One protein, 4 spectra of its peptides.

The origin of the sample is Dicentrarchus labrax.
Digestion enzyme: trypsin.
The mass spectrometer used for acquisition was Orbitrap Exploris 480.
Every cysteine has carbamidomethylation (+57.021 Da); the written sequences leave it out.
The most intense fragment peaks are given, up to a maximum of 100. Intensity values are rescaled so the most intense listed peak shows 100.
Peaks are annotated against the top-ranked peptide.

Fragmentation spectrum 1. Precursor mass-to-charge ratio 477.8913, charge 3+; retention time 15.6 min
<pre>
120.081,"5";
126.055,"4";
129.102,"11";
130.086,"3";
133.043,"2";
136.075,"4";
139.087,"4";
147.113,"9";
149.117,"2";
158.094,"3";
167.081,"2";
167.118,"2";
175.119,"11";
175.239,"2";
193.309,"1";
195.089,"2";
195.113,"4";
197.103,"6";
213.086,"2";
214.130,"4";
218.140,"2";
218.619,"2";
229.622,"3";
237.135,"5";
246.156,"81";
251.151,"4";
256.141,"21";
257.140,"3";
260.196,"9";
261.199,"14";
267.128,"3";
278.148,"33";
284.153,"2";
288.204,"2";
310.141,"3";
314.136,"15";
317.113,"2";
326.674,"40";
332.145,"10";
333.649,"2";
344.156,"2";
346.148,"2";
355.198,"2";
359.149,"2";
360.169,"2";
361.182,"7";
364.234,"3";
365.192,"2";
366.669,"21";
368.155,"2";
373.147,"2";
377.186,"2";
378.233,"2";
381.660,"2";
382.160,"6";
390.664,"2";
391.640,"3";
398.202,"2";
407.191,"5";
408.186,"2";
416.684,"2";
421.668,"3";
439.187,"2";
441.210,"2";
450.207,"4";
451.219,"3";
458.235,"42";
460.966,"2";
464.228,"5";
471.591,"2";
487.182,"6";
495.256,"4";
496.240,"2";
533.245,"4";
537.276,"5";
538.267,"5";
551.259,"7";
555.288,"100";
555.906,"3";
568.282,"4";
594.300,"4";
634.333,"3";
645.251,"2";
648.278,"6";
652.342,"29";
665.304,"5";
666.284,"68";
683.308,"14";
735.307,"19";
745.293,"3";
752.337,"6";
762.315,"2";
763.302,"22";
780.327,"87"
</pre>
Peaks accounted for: [(175.119, "y1+ +R"), (246.156, "y2+ +A"), (361.182, "y3+ +D"), (458.235, "y4+ +P"), (229.622, "y4++"), (555.288, "y5+ +P"), (278.148, "y5++"), (652.342, "y6+ +P"), (326.674, "y6++"), (441.210, "y8++ +DN"), (214.130, "b2+ +GR"), (464.228, "b4+ +YS"), (551.259, "b5+ +S"), (666.284, "b6+ +D"), (333.649, "b6++"), (780.327, "b7+ +N"), (390.664, "b7++"), (158.094, "y1-NH3+"), (344.156, "y3-NH3+"), (537.276, "y5-H2O+"), (538.267, "y5-NH3+"), (634.333, "y6-H2O+"), (197.103, "b2-NH3+"), (360.169, "b3-NH3+"), (533.245, "b5-H2O+"), (267.128, "b5-H2O++"), (648.278, "b6-H2O+"), (762.315, "b7-H2O+"), (763.302, "b7-NH3+"), (381.660, "b7-H2O++"), (752.337, "a7+"), (167.118, "int(PP-CO)"), (195.113, "int(PP)"), (213.086, "int(PD)"), (310.141, "int(PPD)"), (407.191, "int(PPPD)"), (136.075, "Y immonium")]
Candidates, best first:
  GRYSSDNPPPDAR | 99%

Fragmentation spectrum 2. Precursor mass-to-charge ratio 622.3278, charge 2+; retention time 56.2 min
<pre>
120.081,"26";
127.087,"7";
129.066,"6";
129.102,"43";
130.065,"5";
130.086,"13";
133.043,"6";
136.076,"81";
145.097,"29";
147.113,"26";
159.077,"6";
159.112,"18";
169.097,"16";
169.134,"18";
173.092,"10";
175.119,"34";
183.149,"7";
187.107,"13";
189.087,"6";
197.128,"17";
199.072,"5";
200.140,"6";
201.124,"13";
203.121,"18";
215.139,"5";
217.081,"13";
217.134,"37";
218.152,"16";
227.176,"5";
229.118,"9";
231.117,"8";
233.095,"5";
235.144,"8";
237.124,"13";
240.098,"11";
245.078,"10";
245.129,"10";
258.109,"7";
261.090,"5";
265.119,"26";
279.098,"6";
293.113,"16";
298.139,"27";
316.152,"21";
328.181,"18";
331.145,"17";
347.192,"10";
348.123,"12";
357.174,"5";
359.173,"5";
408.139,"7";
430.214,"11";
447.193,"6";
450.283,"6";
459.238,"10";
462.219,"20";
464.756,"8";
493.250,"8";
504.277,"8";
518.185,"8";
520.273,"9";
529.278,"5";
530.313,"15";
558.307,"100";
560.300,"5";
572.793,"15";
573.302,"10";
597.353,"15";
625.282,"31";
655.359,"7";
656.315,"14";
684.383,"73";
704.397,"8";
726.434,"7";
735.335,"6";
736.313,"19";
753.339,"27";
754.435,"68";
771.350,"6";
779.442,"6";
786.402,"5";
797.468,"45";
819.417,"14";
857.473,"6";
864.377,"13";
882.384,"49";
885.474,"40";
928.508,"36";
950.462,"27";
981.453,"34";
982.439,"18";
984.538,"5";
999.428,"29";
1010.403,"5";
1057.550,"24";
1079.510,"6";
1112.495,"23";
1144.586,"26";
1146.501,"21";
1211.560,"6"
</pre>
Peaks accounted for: [(175.119, "y1+ +R"), (450.283, "y3+ +FK"), (597.353, "y4+ +F"), (684.383, "y5+ +S"), (797.468, "y6+ +I"), (928.508, "y7+ +M"), (464.756, "y7++"), (1057.550, "y8+ +E"), (529.278, "y8++"), (1144.586, "y9+ +S"), (572.793, "y9++"), (187.107, "b2+ +VS"), (316.152, "b3+ +E"), (447.193, "b4+ +M"), (520.273, "y8-H2O++"), (169.097, "b2-H2O+"), (298.139, "b3-H2O+"), (159.112, "a2+"), (348.123, "int(SEM)"), (120.081, "F immonium")]
Candidates, best first:
  VSEMISFFKR | 99%

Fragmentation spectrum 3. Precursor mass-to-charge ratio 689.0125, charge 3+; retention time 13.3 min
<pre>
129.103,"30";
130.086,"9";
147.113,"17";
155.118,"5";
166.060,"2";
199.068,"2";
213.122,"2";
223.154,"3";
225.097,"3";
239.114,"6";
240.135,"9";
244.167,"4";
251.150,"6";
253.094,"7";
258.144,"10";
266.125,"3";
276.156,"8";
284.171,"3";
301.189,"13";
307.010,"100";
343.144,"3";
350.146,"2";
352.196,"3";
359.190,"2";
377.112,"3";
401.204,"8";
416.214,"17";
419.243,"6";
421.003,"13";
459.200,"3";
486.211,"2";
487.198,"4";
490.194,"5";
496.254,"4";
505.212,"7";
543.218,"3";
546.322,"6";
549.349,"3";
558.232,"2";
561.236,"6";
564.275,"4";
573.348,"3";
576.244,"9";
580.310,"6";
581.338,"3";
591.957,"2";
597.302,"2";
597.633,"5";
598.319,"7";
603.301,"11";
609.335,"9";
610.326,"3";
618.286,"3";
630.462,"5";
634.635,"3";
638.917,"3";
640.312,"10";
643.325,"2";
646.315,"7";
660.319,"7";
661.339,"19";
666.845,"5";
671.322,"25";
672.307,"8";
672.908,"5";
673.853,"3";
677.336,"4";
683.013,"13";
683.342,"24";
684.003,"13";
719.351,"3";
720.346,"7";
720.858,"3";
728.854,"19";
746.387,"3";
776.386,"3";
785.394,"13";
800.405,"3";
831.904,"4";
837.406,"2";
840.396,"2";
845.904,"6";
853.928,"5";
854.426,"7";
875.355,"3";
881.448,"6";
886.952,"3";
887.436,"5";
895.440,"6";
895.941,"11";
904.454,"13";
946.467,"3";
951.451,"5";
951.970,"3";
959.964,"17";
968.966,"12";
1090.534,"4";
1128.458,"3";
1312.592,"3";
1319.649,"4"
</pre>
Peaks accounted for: [(147.113, "y1+ +K"), (276.156, "y2+ +E"), (719.351, "y6+"), (1090.534, "y9+ +SQR"), (1319.649, "y11+ +TQ"), (660.319, "y11++"), (728.854, "y12++ +H"), (785.394, "y13++ +I"), (853.928, "y14++ +H"), (904.454, "y15++ +T"), (603.301, "y15+++"), (968.966, "y16++ +E"), (646.315, "y16+++"), (258.144, "b2+ +KE"), (359.190, "b3+ +T"), (496.254, "b4+ +H"), (609.335, "b5+ +I"), (746.387, "b6+ +H"), (673.853, "b11++"), (845.904, "b14++ +PSC"), (895.440, "b15++ +V"), (959.964, "b16++ +E"), (129.103, "y1-H2O+"), (130.086, "y1-NH3+"), (720.346, "y12-NH3++"), (776.386, "y13-H2O++"), (895.941, "y15-NH3++"), (240.135, "b2-H2O+"), (837.406, "b14-NH3++"), (951.451, "b16-NH3++"), (581.338, "a5+"), (683.013, "precursor-H2O+++"), (683.342, "precursor-NH3+++"), (352.196, "int(THI)"), (854.426, "y14++ iso1")]
Candidates, best first:
  KETHIHTQSQRPSCVEK | 99%

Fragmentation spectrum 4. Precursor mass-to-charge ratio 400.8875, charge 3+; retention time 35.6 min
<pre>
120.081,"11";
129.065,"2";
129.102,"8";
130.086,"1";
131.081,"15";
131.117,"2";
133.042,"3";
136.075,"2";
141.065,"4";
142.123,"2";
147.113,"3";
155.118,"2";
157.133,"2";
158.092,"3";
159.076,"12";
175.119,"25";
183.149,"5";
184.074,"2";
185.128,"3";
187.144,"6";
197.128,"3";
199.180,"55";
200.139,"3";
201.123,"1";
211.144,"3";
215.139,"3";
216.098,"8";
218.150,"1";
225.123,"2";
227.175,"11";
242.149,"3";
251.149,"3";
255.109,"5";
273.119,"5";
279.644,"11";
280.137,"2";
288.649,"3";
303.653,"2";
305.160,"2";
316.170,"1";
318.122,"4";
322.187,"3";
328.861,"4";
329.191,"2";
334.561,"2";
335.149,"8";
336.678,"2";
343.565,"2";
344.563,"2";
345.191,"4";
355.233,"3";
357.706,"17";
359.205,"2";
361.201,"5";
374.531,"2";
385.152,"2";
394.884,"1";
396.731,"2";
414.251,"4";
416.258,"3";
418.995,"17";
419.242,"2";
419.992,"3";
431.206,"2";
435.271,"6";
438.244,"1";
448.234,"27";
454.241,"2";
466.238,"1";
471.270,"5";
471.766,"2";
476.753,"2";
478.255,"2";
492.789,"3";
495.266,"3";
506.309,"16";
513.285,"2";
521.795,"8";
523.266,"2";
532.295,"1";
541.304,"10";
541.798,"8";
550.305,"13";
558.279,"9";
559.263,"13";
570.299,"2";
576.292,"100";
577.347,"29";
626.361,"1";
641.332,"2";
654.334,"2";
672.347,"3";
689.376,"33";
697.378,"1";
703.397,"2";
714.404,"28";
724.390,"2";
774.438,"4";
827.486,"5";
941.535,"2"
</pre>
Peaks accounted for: [(175.119, "y1+ +R"), (322.187, "y2+ +F"), (435.271, "y3+ +L"), (506.309, "y4+ +A"), (577.347, "y5+ +A"), (714.404, "y6+ +H"), (357.706, "y6++"), (827.486, "y7+ +L"), (414.251, "y7++"), (941.535, "y8+ +N"), (471.270, "y8++"), (521.795, "y9++ +T"), (550.305, "y10++ +G"), (159.076, "b2+ +TG"), (158.092, "y1-NH3+"), (305.160, "y2-NH3+"), (697.378, "y6-NH3+"), (513.285, "y9-NH3++"), (541.304, "y10-H2O++"), (141.065, "b2-H2O+"), (303.653, "b6-H2O++"), (131.081, "a2+"), (394.884, "precursor-H2O+++"), (255.109, "int(GTN-H2O)"), (273.119, "int(GTN)"), (466.238, "int(TNLH)"), (120.081, "F immonium")]
Candidates, best first:
  TGTNLHAALFR | 99%

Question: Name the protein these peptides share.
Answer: C3/C5 convertase (si:ch1073-280e3.1, A0A8C4IF69).

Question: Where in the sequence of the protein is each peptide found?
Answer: TGTNLHAALFR (397-407), VSEMISFFKR (408-417), KETHIHTQSQRPSCVEK (685-701), GRYSSDNPPPDAR (775-787).

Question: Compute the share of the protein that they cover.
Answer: Sequence coverage is 6% (51 of 815 residues).